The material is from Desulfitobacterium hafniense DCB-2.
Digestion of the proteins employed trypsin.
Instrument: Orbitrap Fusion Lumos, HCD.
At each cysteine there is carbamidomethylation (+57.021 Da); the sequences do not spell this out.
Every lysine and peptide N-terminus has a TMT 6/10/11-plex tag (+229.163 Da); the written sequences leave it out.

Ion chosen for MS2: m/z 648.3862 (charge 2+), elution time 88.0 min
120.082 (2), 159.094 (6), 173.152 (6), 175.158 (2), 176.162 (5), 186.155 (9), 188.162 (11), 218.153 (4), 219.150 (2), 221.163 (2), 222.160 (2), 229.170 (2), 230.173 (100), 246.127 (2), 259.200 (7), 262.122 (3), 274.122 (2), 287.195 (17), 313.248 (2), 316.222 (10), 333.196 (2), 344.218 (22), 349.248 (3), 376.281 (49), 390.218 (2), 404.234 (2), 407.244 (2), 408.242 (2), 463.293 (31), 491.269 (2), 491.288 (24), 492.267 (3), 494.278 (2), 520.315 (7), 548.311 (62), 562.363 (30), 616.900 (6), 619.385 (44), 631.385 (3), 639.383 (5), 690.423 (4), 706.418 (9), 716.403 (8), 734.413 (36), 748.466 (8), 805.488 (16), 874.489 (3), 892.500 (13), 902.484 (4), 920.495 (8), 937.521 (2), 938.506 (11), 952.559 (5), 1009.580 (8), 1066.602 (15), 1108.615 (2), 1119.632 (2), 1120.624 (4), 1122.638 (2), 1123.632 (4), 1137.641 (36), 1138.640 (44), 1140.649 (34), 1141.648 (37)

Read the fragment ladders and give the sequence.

The precursor ion at m/z 648.3862 carries charge 2+, so its neutral mass is 1294.758 Da.

y ions, from the C-terminus, starting at water plus a proton (19.018):
y1 376.281: +357.263 = K(+229.16)
y2 562.363: +186.082 = W
y4 748.466: +186.103 = a gap that fits S + V (order open)
y5 805.488: +57.022 = G
y6 952.559: +147.071 = F
y7 1009.580: +57.021 = G
The gap from the last y ion to the whole peptide (MH+) is 286.19, which corresponds to G with the terminal +229.16

Reading the b ions from the N-terminus, with a proton (1.007) as the start:
b1 287.195: +286.188 = G with the terminal +229.16
b2 344.218: +57.023 = G
b3 491.288: +147.070 = F
b4 548.311: +57.023 = G
b6 734.413: +186.102 = a gap that fits S + V (order open)
b7 920.495: +186.082 = W
MH+ minus water minus the last b ion: 357.26 = K(+229.16)

Putting the steps together: GGFG<gap 186.102>WK. This is not a full sequence.

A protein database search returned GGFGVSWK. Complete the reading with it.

The gap of 186.102 is VS, calculated 186.100.
Its calculated mass is 1294.744 Da, and the precursor gives 1294.758.

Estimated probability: 0.99
Explained peaks: 120.082 [imm(F)]; 159.094 [imm(W)]; 230.173 [tag ion]; 246.127 [SW-CO internal]; 259.200 [a1]; 262.122 [GFG internal]; 274.122 [SW internal]; 287.195 [b1]; 316.222 [a2]; 344.218 [b2]; 376.281 [y1]; 463.293 [a3]; 491.288 [b3]; 520.315 [a4]; 548.311 [b4]; 562.363 [y2]; 631.385 [y3-H2O]; 639.383 [prec-H2O²⁺]; 706.418 [a6]; 716.403 [b6-H2O]; 734.413 [b6]; 748.466 [y4]; 805.488 [y5]; 892.500 [a7]; 902.484 [b7-H2O]; 920.495 [b7]; 952.559 [y6]; 1009.580 [y7]